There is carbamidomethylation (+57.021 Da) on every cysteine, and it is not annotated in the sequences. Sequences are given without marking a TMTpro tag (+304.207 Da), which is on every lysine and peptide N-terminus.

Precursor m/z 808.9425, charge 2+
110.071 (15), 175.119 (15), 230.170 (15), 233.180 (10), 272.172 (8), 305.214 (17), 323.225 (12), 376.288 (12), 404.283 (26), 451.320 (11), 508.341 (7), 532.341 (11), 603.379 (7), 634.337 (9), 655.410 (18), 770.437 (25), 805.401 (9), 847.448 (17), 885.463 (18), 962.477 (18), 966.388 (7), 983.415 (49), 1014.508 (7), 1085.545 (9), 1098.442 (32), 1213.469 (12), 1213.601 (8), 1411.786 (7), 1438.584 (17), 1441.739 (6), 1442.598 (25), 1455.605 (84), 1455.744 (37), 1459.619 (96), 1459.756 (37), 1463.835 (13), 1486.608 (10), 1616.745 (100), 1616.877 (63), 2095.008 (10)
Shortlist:
- VQAEN(+0.98)DFGK (very strong, 99%)
Mods: deamidation on N5 | Formula: C59[13C]14H115N13[15N]4O23 | Calculated mass: 1615.8703 Da | Precursor error: +0.1 ppm | Intensity explained: 30% | Bonds covered: 8 of 8
Matched peaks: 305.214 intact tag | 376.288 a1 | 404.283 b1 | 451.320 y1 | 508.341 y2 | 532.341 b2 | 603.379 b3 | 655.410 y3 | 770.437 y4 | 847.448 b5 | 885.463 y5 | 962.477 b6 | 1014.508 y6 | 1085.545 y7 | 1213.601 y8 | 1616.877 precursor

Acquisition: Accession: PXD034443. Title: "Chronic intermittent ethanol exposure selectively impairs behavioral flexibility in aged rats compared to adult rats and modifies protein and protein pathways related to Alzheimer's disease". Species of origin: Rattus norvegicus. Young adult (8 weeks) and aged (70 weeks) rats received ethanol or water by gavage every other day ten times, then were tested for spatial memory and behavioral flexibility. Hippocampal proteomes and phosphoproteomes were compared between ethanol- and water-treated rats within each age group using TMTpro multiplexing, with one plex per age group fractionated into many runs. Conditions of this sample: material: hippocampus; time: aged (70 weeks old at start); tmt mix: ethanol gavage and water gavage rats; fraction: 18. enzyme=trypsin. The instrument was Q Exactive HF.